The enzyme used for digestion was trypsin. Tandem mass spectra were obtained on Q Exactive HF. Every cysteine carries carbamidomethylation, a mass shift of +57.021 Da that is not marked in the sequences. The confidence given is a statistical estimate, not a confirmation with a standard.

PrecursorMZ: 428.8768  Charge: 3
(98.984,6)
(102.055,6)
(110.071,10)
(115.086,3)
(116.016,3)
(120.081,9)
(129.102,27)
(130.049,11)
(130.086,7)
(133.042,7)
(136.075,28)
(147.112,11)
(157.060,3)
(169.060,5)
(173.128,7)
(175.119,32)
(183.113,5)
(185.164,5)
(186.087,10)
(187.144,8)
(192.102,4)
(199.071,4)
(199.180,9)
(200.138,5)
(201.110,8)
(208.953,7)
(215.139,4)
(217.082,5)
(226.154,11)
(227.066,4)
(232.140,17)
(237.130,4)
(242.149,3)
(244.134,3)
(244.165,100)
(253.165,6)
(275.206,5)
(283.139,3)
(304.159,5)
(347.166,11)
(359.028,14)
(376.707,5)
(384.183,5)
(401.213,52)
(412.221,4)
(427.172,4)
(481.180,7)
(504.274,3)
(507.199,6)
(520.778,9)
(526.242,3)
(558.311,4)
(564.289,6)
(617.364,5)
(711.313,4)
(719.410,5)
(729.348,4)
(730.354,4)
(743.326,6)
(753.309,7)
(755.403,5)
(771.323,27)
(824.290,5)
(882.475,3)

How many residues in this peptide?
The peptide has 11 residues.

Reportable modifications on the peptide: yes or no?
Yes, it carries acetylation on the N-terminus.

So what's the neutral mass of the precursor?
Multiplying (m/z − 1.00728) by 3 gives a neutral mass of 1283.609 Da.

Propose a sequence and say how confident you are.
{"[+42.0106]-DSERPSGIPER": "85%", "other": "15%"}

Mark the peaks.
102.055 (imm E), 130.049 (a1), 175.119 (y1), 192.102 (y3-H2O²⁺), 201.110 (y3²⁺), 217.082 (a2), 227.066 (b2-H2O), 304.159 (y2), 384.183 (y3-NH3), 401.213 (y3), 520.778 (y9²⁺), 564.289 (y10²⁺), 743.326 (a7), 753.309 (b7-H2O), 755.403 (y7), 771.323 (b7)

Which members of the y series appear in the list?
y1, y2, y3, y7, y9 and y10.

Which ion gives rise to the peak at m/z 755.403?
Peak at m/z 755.403, assigned y7: the last 7 residues (PSGIPER), charge 1+.